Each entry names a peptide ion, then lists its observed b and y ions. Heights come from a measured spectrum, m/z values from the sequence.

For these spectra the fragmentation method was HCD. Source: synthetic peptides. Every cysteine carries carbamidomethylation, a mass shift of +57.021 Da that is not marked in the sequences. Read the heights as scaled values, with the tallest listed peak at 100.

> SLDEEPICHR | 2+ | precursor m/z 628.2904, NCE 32
1055.4575,40 (y8)
940.4305,18 (y7)
811.3879,24 (y6)
682.3453,100 (y5)
585.2926,6 (y4)
584.7744,2 (y9^2)
574.2355,2 (b5)
528.2324,9 (y8^2)
472.2085,12 (y3)
470.7189,2 (y7^2)
445.1929,6 (b4)
341.6763,12 (y5^2)
316.1503,19 (b3)
312.1779,6 (y2)
201.1234,17 (b2)
175.1190,8 (y1)

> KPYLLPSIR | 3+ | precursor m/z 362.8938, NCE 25
615.3865,16 (b5)
585.3719,1 (y5)
502.3024,85 (b4)
472.2878,100 (y4)
389.2183,8 (b3)
375.2350,25 (y3)
288.2030,4 (y2)
236.6475,42 (y4^2)
226.1550,9 (b2)
175.1190,6 (y1)

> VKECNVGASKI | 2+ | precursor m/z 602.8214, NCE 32
1105.5670,8 (y10)
1073.5408,5 (b10)
977.4720,100 (y9)
945.4459,26 (b9)
858.4138,23 (b8)
848.4294,34 (y8)
787.3767,9 (b7)
730.3552,17 (b6)
688.3988,12 (y7)
631.2868,17 (b5)
574.3559,13 (y6)
553.2872,82 (y10^2)
537.2740,9 (b10^2)
517.2439,5 (b4)
489.2397,1 (y9^2)
475.2875,48 (y5)
473.2266,2 (b9^2)
418.2660,10 (y4)
357.2133,23 (b3)
347.2289,25 (y3)
260.1969,33 (y2)
228.1707,33 (b2)
132.1019,6 (y1)

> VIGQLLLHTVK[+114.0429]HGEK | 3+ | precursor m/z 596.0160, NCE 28
1162.6327,1 (y9)
1049.5487,4 (y8)
912.4897,2 (y7)
843.9861,16 (y14^2)
811.4421,1 (y6)
787.4441,100 (y13^2)
758.9333,7 (y12^2)
712.3737,2 (y5)
694.9041,8 (y11^2)
638.3621,5 (y10^2)
581.8200,2 (y9^2)
525.2780,2 (y8^2)
470.2358,2 (y4)
333.1768,1 (y3)
270.1812,1 (b3)
213.1598,9 (b2)
147.1128,3 (y1)

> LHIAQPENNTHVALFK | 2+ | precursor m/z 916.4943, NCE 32
1581.8384,7 (y14)
1468.7543,17 (y13)
1425.7234,1 (b13)
1397.7172,3 (y12)
1354.6863,2 (b12)
1269.6586,43 (y11)
1255.6178,2 (b11)
1172.6058,3 (y10)
1118.5588,1 (b10)
1043.5632,3 (y9)
929.5203,2 (y8)
859.9523,3 (y15^2)
815.4774,2 (y7)
791.4229,1 (y14^2)
769.9073,4 (b14^2)
714.4297,4 (y6)
713.3653,8 (b13^2)
677.8467,3 (b12^2)
635.3329,3 (y11^2)
628.3126,3 (b11^2)
577.3708,3 (y5)
563.3300,19 (b5)
478.3024,9 (y4)
435.2714,15 (b4)
407.2653,4 (y3)
364.2343,52 (b3)
294.1812,6 (y2)
251.1503,100 (b2)
147.1128,4 (y1)

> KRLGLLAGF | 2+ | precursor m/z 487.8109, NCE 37
846.5196,2 (y8)
809.5356,22 (b8)
752.5141,25 (b7)
681.4770,37 (b6)
568.3929,33 (b5)
455.3089,5 (b4)
405.2714,1 (b8^2)
398.2874,2 (b3)
376.7607,3 (b7^2)
341.2421,5 (b6^2)
294.1448,6 (y3)
285.2033,6 (b2)
284.7001,4 (b5^2)
223.1077,71 (y2)
166.0863,100 (y1)

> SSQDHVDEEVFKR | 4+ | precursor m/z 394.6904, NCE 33
1021.5313,7 (y8)
922.4629,14 (y7)
807.4359,7 (y6)
678.3933,13 (y5)
637.3122,6 (y10^2)
579.7988,9 (y9^2)
549.3508,36 (y4)
511.2693,6 (y8^2)
496.9074,6 (y12^3)
461.7351,11 (y7^2)
450.2823,100 (y3)
425.2106,4 (y10^3)
418.1569,2 (b4)
404.2216,5 (y6^2)
386.8683,6 (y9^3)
339.7003,5 (y5^2)
303.2139,31 (y2)
275.1790,13 (y4^2)
225.6448,13 (y3^2)
175.1190,46 (y1)
175.0713,10 (b2)

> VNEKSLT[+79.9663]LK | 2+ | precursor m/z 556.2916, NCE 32
769.4219,22 (y6)
641.3270,22 (y5)
506.7574,19 (y8^2)
343.1612,21 (b3)
260.1969,34 (y2)
214.1186,59 (b2)
147.1128,100 (y1)

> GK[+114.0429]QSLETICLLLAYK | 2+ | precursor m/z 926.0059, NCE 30
1551.8451,56 (y13)
1423.7865,86 (y12)
1357.7144,15 (b11)
1336.7545,43 (y11)
1244.6304,14 (b10)
1223.6704,100 (y10)
1094.6278,89 (y9)
993.5801,43 (y8)
971.5156,21 (b8)
897.4951,12 (y14^2)
880.4961,83 (y7)
858.4316,11 (b7)
757.3839,35 (b6)
720.4655,20 (y6)
679.3608,9 (b11^2)
628.3413,38 (b5)
607.3813,42 (y5)
566.2768,7 (b9^2)
515.2573,24 (b4)
494.2973,64 (y4)
428.2252,100 (b3)
381.2133,88 (y3)
310.1761,75 (y2)
300.1666,87 (b2)
147.1128,29 (y1)

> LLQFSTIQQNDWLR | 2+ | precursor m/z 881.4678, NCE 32
1535.7601,16 (y12)
1407.7015,86 (y11)
1260.6332,100 (y10)
1173.6011,61 (y9)
1072.5535,54 (y8)
959.4694,96 (y7)
831.4108,50 (y6)
803.4662,1 (b7)
704.3544,7 (y11^2)
703.3522,32 (y5)
690.3821,4 (b6)
589.3093,16 (y4)
536.7803,1 (y8^2)
502.3024,14 (b4)
480.2383,2 (y7^2)
474.2823,58 (y3)
355.2340,72 (b3)
288.2030,15 (y2)
227.1754,46 (b2)
175.1190,29 (y1)